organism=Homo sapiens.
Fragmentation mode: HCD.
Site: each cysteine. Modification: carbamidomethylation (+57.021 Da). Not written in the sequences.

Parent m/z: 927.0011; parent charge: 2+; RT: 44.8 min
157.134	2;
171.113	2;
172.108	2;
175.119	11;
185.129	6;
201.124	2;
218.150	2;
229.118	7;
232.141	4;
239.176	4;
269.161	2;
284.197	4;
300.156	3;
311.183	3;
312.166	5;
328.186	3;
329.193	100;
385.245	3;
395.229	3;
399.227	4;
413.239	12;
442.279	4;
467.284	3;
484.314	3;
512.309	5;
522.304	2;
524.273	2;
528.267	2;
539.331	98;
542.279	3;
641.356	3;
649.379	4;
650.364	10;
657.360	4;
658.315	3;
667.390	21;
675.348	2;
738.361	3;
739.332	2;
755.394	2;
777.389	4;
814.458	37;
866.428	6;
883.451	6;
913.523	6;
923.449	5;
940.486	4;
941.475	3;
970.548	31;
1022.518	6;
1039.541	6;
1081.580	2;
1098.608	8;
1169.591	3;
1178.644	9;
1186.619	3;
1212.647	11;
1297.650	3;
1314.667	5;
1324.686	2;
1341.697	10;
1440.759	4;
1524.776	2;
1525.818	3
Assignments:
157.134  a2
171.113  int. AV
175.119  y1
185.129  b2
201.124  int. VE-CO
229.118  int. VE
232.141  y2
284.197  b3
300.156  int. AVE
311.183  y3-H2O
312.166  y3-NH3
328.186  int. VEV
329.193  y3
385.245  a4
395.229  b4-H2O
399.227  int. AVEV
413.239  b4
442.279  y4
484.314  a5
512.309  b5
522.304  y5-NH3
539.331  y5
641.356  b6
650.364  y6-NH3
667.390  y6
738.361  b7-NH3
755.394  b7
814.458  y7
866.428  b8-NH3
883.451  b8
913.523  y8
923.449  b9-NH3
970.548  y9
1022.518  b10-NH3
1039.541  b10
1081.580  y10-NH3
1098.608  y10
1169.591  b11-NH3
1186.619  b11
1212.647  y11
1297.650  b12-NH3
1314.667  b12
1341.697  y12
1440.759  y13
Likeliest peptide: LAVEVENQGVFQPLPGR
Conf.: near certain, 99%
PTMs: none
Matched intensity: 89%
Cleavages seen: 15 of 16
Neutral mass: 1851.988 Da
Stretches of unproven order: L1-A2